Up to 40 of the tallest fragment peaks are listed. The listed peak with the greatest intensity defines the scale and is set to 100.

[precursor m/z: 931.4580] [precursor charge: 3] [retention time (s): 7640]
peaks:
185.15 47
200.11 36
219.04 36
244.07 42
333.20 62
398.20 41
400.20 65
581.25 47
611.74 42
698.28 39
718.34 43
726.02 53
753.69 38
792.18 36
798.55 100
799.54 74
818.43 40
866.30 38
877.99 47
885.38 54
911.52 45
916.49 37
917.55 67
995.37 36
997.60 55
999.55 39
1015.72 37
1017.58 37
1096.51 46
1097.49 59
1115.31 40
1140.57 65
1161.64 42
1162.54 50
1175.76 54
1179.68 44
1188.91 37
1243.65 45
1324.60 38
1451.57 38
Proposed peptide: FPESYQNELDNLVM[Oxidation]VLSDHVIWK
Chance of being right: 90%
Elemental formula: C127H190N30O39S
Precursor mass error: -0.2 ppm
Explained intensity: 18%
Cleavages seen: 7 of 22
Measured neutral mass: 2791.352 Da
Peaks accounted for:
y2: 333.20
y8: 997.60
y9: 1096.51
y10: 1243.65
b7: 866.30
b8: 995.37
b12 2+: 726.02

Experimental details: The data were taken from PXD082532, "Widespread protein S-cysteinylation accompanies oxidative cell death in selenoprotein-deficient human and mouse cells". The study's record names Homo sapiens and Mus musculus. The study asks whether disrupting selenocysteine metabolism upstream of GPX4 drives oxidative cell death, measuring protein S-cysteinylation. PSTK-knockout human HT-1080 cells and Txnrd1-knockout mouse Pfa1 cells were treated with or without buthionine sulfoximine to deplete glutathione, in the presence of liproxstatin-1, and cysteinylated, NEM-capped and unmodified cysteines were quantified in the same run. Experimental condition: extract: in-gel tryptic digest. The proteins had been digested by trypsin. Setup: Orbitrap Fusion Lumos, HCD. The fragment scans are low resolution (about ±0.5 m/z).